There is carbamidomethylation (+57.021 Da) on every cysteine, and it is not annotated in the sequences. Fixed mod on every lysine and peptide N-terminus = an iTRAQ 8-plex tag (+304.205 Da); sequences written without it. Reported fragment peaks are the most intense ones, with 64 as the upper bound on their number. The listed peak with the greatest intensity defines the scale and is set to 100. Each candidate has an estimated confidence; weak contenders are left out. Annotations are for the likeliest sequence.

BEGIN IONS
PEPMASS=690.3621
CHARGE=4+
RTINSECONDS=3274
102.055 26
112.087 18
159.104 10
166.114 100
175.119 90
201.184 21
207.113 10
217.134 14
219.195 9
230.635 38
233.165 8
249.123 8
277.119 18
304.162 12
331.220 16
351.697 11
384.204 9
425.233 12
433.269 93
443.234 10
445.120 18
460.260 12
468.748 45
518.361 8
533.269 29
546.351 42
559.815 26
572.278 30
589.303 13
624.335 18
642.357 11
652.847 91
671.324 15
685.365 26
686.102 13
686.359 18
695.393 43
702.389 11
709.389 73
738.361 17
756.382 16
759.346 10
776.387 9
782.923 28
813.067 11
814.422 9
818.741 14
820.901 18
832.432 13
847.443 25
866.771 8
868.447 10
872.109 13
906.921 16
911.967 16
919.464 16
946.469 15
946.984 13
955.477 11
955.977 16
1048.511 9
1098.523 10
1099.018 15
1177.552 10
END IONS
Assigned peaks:
175.119 → y1
331.220 → y2
166.114 → y2++
460.260 → y3
230.635 → y3++
589.303 → y4
702.389 → y5
351.697 → y5++
425.233 → y6++
468.748 → y7++
533.269 → y8++
671.324 → y10++
756.382 → y12++
820.901 → y13++
906.921 → y15++
738.361 → y18+++
433.269 → b1
546.351 → b2
559.815 → b7++
624.335 → b8++
652.847 → b9++
709.389 → b10++
782.923 → b11++
847.443 → b12++
911.967 → b13++
955.477 → b14++
443.234 → y3-NH3
572.278 → y4-NH3
685.365 → y5-NH3
832.432 → y6-NH3
919.464 → y7-NH3
1048.511 → y8-NH3
1177.552 → y9-NH3
1098.523 → y18-NH3++
946.469 → b14-H2O++
518.361 → a2
686.102 → precursor-NH3++++
249.123 → int(FE-CO)
277.119 → int(FE)
102.055 → imm. E
112.087 → imm. R-NH3
686.359 → precursor-NH3++++ 13C
946.984 → b14-H2O++ 13C
955.977 → b14++ 13C
1099.018 → y18-NH3++ 13C
Match: QLPFRGDEGIFEESFIEERR
Match confidence: good
Mods: only the fixed ones; Molecular formula: C116[13C]7H188N33[15N]O38; Calculated monoisotopic mass: 2757.4029 Da; Error: +5.9 ppm; Explained intensity: 82%; Observed mass: 2757.419 Da

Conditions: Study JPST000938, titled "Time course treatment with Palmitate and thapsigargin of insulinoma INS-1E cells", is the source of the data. Sample: Rattus rattus. Experimental condition: material: INS-1E insulinoma cells; strain: INS-1E. Proteolytic enzyme: trypsin. The spectra come from LTQ Orbitrap Velos, and fragmentation was by HCD.